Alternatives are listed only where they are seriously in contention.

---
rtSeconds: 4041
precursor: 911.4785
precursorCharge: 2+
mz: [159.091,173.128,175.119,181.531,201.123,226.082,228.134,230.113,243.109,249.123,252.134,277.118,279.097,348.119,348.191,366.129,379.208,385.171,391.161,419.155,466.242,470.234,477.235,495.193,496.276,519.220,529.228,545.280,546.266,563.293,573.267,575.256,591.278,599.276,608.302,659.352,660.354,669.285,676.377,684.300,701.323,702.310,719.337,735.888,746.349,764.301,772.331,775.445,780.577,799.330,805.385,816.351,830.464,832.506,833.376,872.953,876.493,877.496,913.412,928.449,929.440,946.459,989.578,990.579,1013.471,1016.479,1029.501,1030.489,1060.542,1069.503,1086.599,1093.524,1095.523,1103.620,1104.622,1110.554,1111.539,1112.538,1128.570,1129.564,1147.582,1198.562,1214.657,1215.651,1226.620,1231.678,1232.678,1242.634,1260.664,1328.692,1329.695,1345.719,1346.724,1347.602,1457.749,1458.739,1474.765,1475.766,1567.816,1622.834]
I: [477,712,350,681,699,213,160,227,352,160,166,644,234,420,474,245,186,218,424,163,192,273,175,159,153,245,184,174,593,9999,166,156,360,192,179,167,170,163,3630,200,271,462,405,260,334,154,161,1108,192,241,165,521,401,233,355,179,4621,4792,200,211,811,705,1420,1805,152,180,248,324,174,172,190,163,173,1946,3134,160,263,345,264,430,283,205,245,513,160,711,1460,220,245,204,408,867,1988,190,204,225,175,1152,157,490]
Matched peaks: 175.119 y1; 379.208 y3; 466.242 y4; 563.293 y5; 676.377 y6; 775.445 y7; 876.493 y8; 989.578 y9; 1103.620 y10; 1231.678 y11; 1345.719 y12; 1474.765 y13; 201.123 b2; 348.191 b3; 477.235 b4; 591.278 b5; 719.337 b6; 833.376 b7; 946.459 b8; 545.280 y5-H2O; 546.266 y5-NH3; 659.352 y6-NH3; 1086.599 y10-NH3; 1214.657 y11-NH3; 1328.692 y12-NH3; 1457.749 y13-NH3; 573.267 b5-H2O; 701.323 b6-H2O; 702.310 b6-NH3; 816.351 b7-NH3; 928.449 b8-H2O; 929.440 b8-NH3; 1029.501 b9-H2O; 1030.489 b9-NH3; 1128.570 b10-H2O; 1242.634 b11-NH3; 173.128 a2; 805.385 a7; 228.134 internal-NI; 243.109 internal-NQ; 249.123 internal-FE-CO; 277.118 internal-FE; 391.161 internal-FEN; 470.234 internal-NQNI; 519.220 internal-FENQ; 877.496 y8 iso1
Peptide candidates:
1. SLFENQNITVIPSGFR: 0.99
Elemental formula: C82H128N22O25; Monoisotopic mass: 1820.9421 Da; Precursor mass error: +0.2 ppm; Share of listed intensity explained: 66%; Bond coverage: 13 of 15; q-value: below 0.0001; Organism: Homo sapiens; Precursor neutral mass: 1820.942 Da; Order taken from the database: S1-L2, G14-F15

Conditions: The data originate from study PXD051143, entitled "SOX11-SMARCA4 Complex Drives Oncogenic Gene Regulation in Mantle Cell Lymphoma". Species sampled: Homo sapiens. The sample: strain: JVM2; material: nuclear protein extract; genotype: BioID2-SOX11 fusion; treatment: doxycycline 0.1 ug/mL and biotin 50 uM; time: 24 h; extract: streptavidin pull-down of biotinylated proteins. Proteolysis: trypsin. How were the spectra acquired? On Orbitrap Fusion Lumos, using HCD.